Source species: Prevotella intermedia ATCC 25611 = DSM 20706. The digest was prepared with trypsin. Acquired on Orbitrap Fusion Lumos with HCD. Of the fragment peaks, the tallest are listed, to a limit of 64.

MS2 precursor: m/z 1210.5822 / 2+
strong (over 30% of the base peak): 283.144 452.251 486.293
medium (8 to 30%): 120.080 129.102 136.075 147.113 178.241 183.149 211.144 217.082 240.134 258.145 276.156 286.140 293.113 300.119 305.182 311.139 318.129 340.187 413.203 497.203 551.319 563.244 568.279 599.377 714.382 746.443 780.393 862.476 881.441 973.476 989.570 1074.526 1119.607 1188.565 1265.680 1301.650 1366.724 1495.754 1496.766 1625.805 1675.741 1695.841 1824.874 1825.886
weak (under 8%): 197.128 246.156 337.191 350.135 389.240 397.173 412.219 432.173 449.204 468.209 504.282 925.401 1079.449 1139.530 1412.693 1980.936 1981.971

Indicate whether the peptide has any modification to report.
No, nothing to report.

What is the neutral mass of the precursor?
Neutral mass = 2 × (m/z − 1.00728) = 2419.150 Da.

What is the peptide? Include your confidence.
FYEGVEAEETFEKDFLPIEK, very high, 99%

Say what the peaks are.
147.11 (y1+); 276.16 (y2+); 389.24 (y3+); 486.29 (y4+); 599.38 (y5+); 746.44 (y6+); 989.57 (y8+); 1265.68 (y10+); 1366.72 (y11+); 1495.75 (y12+); 1695.84 (y14+); 1824.87 (y15+); 311.14 (b2+); 497.20 (b4+); 925.40 (b8+); 129.10 (y1-H2O+); 258.15 (y2-H2O+); 283.14 (a2+); 183.15 (LP-CO internal); 211.14 (LP internal); 286.14 (EGV internal); 293.11 (YE internal); 340.19 (PIE internal); 350.14 (YEG internal); 449.20 (YEGV internal); 504.28 (KDFL internal); 120.08 (imm F); 136.08 (imm Y); 1496.77 (y12+ M+1)
Probable second peptide in the scan: SETISTQDM[+15.9949]QLNTGWYVFGTK (2+), giving 217.08 (b2+); 305.18 (y3+); 318.13 (b3+); 452.25 (y4+); 551.32 (y5+); 714.38 (y6+)